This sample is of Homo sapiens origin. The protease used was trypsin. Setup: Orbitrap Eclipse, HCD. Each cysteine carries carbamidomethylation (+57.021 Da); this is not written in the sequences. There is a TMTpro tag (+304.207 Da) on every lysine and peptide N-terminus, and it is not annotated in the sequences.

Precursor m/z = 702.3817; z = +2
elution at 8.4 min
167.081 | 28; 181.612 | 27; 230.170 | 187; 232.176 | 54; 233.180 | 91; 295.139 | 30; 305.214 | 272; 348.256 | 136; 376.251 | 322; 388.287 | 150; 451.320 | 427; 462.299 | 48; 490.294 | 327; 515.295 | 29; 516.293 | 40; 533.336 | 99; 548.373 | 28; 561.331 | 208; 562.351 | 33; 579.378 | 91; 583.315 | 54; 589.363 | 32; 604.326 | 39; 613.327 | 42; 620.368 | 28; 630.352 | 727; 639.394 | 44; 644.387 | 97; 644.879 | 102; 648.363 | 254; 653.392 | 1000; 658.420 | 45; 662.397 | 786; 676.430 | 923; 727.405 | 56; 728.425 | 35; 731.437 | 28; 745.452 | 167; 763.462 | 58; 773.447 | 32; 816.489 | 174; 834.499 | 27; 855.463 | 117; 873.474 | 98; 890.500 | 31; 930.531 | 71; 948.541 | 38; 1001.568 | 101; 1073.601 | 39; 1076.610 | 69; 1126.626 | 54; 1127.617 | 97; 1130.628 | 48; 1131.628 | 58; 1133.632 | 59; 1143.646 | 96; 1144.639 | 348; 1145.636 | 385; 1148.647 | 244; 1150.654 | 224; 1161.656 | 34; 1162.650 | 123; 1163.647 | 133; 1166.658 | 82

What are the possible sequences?
#1 ANAS(+79.97)PQK [0.99]

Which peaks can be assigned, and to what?
* 451.320 = y1
* 579.378 = y2
* 676.430 = y3
* 376.251 = b1
* 490.294 = b2
* 561.331 = b3
* 562.351 = y2-17
* 658.420 = y3-18
* 745.452 = y4-98
* 816.489 = y5-98
* 930.531 = y6-98
* 630.352 = b4-98
* 727.405 = b5-98
* 855.463 = b6-98
* 348.256 = a1
* 462.299 = a2
* 533.336 = a3
* 653.392 = parent-98(2+)
* 305.214 = cleaved tag

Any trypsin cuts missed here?
There are none.